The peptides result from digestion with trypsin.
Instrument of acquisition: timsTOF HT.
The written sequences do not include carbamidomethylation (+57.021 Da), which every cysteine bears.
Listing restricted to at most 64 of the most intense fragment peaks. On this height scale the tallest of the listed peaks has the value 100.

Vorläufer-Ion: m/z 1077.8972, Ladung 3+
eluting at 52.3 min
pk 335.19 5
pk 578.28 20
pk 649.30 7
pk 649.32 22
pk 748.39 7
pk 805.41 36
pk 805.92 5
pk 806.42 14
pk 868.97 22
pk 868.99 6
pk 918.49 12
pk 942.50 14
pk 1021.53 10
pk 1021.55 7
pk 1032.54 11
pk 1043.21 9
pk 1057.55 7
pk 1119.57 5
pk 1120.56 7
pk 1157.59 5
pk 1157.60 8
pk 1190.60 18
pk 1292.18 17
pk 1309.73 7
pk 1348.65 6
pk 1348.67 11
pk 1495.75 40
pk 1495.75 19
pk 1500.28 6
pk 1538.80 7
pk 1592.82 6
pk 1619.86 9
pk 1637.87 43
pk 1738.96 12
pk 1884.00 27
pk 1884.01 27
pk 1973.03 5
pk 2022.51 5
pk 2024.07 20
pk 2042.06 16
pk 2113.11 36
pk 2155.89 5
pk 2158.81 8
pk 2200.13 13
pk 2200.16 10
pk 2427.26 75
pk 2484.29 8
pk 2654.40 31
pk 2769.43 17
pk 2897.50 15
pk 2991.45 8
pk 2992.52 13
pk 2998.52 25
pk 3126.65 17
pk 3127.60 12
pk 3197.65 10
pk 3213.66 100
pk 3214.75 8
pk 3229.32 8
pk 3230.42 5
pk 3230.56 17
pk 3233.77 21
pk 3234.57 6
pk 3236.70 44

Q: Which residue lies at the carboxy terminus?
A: Serine [S].

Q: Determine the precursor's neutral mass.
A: Using (m/z − 1.00728) × 3, the mass is 3230.670 Da.

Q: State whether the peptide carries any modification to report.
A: No reportable modification.

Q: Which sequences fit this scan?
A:
- IKPSTVHSAFQIDNVVFSAASNLGVADQTKS	near certain, 99%

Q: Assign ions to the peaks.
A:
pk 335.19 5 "y3+"
pk 578.28 20 "y5+"
pk 649.30 7 "none"
pk 649.32 22 "y6+"
pk 748.39 7 "y7+"
pk 805.41 36 "y8+"
pk 805.92 5 "none"
pk 806.42 14 "none"
pk 868.97 22 "b16++"
pk 868.99 6 "none"
pk 918.49 12 "y9+"
pk 942.50 14 "b17++"
pk 1021.53 10 "b19++"
pk 1021.55 7 "none"
pk 1032.54 11 "y10+"
pk 1043.21 9 "none"
pk 1057.55 7 "none"
pk 1119.57 5 "y11+"
pk 1120.56 7 "none"
pk 1157.59 5 "none"
pk 1157.60 8 "b22++"
pk 1190.60 18 "y12+"
pk 1292.18 17 "b25++"
pk 1309.73 7 "b12+"
pk 1348.65 6 "none"
pk 1348.67 11 "y14+"
pk 1495.75 40 "y15+"
pk 1495.75 19 "none"
pk 1500.28 6 "none"
pk 1538.80 7 "b14+"
pk 1592.82 6 "none"
pk 1619.86 9 "b15-H2O+"
pk 1637.87 43 "b15+"
pk 1738.96 12 "none"
pk 1884.00 27 "b17+"
pk 1884.01 27 "none"
pk 1973.03 5 "none"
pk 2022.51 5 "none"
pk 2024.07 20 "b19-H2O+"
pk 2042.06 16 "b19+"
pk 2113.11 36 "b20+"
pk 2155.89 5 "none"
pk 2158.81 8 "none"
pk 2200.13 13 "b21+"
pk 2200.16 10 "none"
pk 2427.26 75 "b23+"
pk 2484.29 8 "b24+"
pk 2654.40 31 "b26+"
pk 2769.43 17 "b27+"
pk 2897.50 15 "b28+"
pk 2991.45 8 "none"
pk 2992.52 13 "none"
pk 2998.52 25 "b29+"
pk 3126.65 17 "b30+"
pk 3127.60 12 "none"
pk 3197.65 10 "none"
pk 3213.66 100 "none"
pk 3214.75 8 "none"
pk 3229.32 8 "none"
pk 3230.42 5 "none"
pk 3230.56 17 "none"
pk 3233.77 21 "none"
pk 3234.57 6 "none"
pk 3236.70 44 "none"

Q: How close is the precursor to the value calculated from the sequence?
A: Calculated m/z: 1077.8930; error: +3.9 ppm.

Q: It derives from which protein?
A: T9SS C-terminal target domain-containing protein (D1632_13150, A0A3M7L997), residues 149 to 179.